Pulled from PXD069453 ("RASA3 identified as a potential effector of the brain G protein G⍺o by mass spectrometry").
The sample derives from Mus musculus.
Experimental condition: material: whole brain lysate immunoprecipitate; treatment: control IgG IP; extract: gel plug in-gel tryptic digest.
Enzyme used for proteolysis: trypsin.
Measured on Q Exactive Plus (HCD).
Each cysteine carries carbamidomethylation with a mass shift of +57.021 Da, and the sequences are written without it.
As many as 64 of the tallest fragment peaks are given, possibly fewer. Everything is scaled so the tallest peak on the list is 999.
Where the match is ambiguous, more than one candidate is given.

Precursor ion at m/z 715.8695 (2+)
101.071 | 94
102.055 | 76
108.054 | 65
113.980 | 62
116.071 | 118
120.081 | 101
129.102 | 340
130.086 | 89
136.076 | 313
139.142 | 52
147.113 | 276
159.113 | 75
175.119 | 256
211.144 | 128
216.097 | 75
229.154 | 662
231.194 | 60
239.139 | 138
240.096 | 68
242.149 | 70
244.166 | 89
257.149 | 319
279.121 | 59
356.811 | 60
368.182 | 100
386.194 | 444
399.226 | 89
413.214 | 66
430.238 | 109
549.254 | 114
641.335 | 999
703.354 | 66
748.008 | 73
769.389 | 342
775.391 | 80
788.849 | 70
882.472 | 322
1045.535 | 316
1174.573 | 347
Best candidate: [Acetyl]-TIEYLQPNPASR 0.85
Elemental formula: C63H99N17O21 | Calculated monoisotopic mass: 1429.7201 Da | Precursor mass error: +3.0 ppm | Intensity explained: 72% | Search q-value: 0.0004
Matched peaks:
m/z 175.119: y(1)
m/z 430.238: y(4)
m/z 641.335: y(6)
m/z 769.389: y(7)
m/z 882.472: y(8)
m/z 1045.535: y(9)
m/z 1174.573: y(10)
m/z 257.149: b(2)
m/z 386.194: b(3)
m/z 549.254: b(4)
m/z 413.214: y(4)-NH3
m/z 239.139: b(2)-H2O
m/z 368.182: b(3)-H2O
m/z 116.071: a(1)
m/z 229.154: a(2)
m/z 242.149: LQ internal
m/z 101.071: Q immonium
m/z 102.055: E immonium
m/z 136.076: Y immonium